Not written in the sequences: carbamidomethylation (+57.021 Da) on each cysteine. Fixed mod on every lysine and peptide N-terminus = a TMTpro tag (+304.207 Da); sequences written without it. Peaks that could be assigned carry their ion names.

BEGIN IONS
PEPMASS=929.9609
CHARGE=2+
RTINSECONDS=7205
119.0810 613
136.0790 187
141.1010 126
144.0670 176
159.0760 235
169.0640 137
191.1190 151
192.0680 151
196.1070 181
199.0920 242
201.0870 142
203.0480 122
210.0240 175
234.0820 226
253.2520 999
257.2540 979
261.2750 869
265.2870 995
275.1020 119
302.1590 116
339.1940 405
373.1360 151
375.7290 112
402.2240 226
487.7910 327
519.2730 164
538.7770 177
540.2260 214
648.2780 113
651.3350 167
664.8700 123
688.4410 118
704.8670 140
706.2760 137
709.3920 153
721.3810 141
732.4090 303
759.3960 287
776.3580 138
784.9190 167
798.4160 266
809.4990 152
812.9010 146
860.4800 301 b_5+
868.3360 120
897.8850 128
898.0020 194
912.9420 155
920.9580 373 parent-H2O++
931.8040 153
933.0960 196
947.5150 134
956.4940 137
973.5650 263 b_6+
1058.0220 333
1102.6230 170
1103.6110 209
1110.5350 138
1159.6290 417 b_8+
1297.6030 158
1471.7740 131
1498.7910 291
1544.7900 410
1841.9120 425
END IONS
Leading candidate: ELANQLEGTGVTCY
Est. probability: 0.70
Other candidates: something else [0.30]

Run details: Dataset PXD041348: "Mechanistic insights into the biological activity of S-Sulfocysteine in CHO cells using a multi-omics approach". The sample comes from Cricetulus griseus. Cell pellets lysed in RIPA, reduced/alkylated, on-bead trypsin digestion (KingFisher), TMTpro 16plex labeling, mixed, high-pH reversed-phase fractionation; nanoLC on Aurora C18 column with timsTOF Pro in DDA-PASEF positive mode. Recorded for this sample: run type: fraction series; strain: CHO-K1 GS; material: cells; extract: tryptic peptides, high pH reversed-phase fraction; fraction: fraction 2. Proteins were digested with trypsin. Instrument | timsTOF Pro.